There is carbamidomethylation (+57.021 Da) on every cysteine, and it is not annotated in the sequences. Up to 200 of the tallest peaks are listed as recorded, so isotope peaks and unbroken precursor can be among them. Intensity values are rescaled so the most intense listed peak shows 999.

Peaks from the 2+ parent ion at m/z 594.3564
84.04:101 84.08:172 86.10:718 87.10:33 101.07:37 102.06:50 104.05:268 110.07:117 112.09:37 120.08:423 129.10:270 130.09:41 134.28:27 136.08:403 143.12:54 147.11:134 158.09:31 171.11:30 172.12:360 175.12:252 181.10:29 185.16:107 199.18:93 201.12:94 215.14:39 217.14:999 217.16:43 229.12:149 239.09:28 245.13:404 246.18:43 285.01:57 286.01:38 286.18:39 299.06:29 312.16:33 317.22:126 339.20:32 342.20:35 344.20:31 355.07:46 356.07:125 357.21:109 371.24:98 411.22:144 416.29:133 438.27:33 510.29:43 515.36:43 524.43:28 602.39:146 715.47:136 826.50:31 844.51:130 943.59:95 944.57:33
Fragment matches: immonium E-18 (84.04); immonium K-17 (84.08); immonium L/I (86.10); immonium L/I isotope (87.10); immonium E (102.06); immonium M (104.05); y(1)-18 (129.10); y(1)-17 (130.09); int. VA-28 (143.12); y(1) (147.11); int. VA (171.11); int. IS (201.12); a(2) (217.14); int. VE (229.12); b(2) (245.13); y(2) (246.18); int. SVV (286.18); y(3) (317.22); int. LVE (342.20); b(3) (344.20); int. SVVA (357.21); y(4) (416.29); y(5) (515.36); y(6) (602.39); y(7) (715.47); y(8)-18 (826.50); y(8) (844.51); y(9) (943.59)
Assignment: MLVEISVVAVK
Match probability: 99%
Modified residues: none | Theoretical neutral mass: 1186.6995 Da | Mass error: -1.1 ppm | Matched intensity: 62% | Cleavages seen: 9 of 10 | Observed mass: 1186.698 Da

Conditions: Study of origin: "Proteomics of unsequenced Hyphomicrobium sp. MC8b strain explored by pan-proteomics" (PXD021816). Material from Hyphomicrobium sp. MC8b was analysed. The sample: strain: MC8b; material: cells; medium: mineral minimal medium; time: exponential phase; genome: PRJEB40967. Protease: trypsin. Which instrument? Q Exactive HF.